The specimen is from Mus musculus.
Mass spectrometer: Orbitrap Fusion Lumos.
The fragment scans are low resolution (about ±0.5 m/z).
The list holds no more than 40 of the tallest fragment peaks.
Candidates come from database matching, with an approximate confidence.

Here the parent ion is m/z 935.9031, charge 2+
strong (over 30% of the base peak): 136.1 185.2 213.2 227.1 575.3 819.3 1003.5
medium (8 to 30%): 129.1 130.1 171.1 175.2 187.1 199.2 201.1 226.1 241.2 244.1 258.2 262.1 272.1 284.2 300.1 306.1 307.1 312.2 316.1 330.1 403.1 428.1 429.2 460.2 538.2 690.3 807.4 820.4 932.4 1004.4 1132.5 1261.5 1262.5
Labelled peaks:
- y(1), 175.2
- a(2), 185.2
- b(2), 213.2
- y(2)-H2O, 244.1
- y(2), 262.1
- y(4)-H3PO4, 460.2
- y(5)-H3PO4, 575.3
- y(6)-H3PO4, 690.3
- y(7)-H3PO4, 819.3
- y(7)-H3PO4 M+1, 820.4
- y(8)-H3PO4, 932.4
- y(9)-H3PO4, 1003.5
- y(9)-H3PO4 M+1, 1004.4
- y(10)-H3PO4, 1132.5
- y(11)-H3PO4, 1261.5
- y(11)-H3PO4 M+1, 1262.5
Candidate sequences:
1) VLLGEEEALEDDS(ph)ESR (0.70)
2) VLLGEEEALEDDSES(ph)R (0.30)
The site of the modification is ambiguous.
Source protein: Huntingtin (Htt, P42859)
Residues: 422-437
Observed mass: 1869.792 Da